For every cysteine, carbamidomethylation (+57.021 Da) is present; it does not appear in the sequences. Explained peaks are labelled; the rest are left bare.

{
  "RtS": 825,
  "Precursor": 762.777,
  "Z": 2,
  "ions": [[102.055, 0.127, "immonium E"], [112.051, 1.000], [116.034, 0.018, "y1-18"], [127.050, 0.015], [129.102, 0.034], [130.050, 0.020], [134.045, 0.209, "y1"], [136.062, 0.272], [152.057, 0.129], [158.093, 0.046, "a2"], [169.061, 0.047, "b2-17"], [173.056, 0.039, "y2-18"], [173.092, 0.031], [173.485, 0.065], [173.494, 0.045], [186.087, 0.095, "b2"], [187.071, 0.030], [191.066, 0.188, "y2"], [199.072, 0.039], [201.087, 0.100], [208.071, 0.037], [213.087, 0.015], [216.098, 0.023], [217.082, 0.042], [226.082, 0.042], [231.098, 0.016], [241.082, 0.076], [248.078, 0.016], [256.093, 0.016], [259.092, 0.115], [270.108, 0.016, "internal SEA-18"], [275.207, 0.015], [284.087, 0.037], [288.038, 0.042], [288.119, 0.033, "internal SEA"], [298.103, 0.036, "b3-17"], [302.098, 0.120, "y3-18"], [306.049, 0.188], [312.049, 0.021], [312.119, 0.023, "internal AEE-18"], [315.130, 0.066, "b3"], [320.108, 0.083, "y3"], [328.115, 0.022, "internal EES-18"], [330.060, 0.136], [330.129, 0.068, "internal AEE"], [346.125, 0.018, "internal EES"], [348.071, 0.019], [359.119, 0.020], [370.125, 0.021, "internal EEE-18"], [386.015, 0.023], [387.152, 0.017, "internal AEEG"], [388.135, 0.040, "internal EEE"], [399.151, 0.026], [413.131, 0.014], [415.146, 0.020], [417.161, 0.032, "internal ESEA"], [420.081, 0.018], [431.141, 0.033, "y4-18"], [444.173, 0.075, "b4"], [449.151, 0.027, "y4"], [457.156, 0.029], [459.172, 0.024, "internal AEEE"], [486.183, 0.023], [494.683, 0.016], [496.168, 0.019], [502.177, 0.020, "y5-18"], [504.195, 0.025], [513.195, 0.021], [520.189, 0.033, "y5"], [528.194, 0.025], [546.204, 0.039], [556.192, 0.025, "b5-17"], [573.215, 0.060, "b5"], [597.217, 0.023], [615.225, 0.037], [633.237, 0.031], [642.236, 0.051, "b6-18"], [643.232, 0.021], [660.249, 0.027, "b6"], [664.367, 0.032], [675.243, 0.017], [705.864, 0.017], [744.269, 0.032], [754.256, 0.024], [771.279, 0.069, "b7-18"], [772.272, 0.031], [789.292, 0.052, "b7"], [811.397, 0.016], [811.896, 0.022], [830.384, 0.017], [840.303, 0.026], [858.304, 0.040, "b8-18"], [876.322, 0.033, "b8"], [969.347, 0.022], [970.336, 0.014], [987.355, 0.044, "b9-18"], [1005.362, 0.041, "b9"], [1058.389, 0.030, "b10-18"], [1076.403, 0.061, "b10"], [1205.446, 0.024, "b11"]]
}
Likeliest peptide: NAEEESESEAEEGD (near certain)
Theoretical neutral mass: 1523.5383 Da
Protein match: eIF5-mimic protein 2 (BZW1, Q7L1Q6)
Position in protein: 406-419
Residues the ladder does not order: N1-A2

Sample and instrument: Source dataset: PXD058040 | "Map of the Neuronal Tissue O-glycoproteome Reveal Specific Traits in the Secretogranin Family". The sample originates from Homo sapiens. Conditions of this sample: strain: SH-SY5Y; material: conditioned culture medium (secretome); genotype: wild type; medium: serum-free RPMI. The digest was prepared with trypsin. Mass spectrometer: Orbitrap Fusion. Fragmentation method: HCD.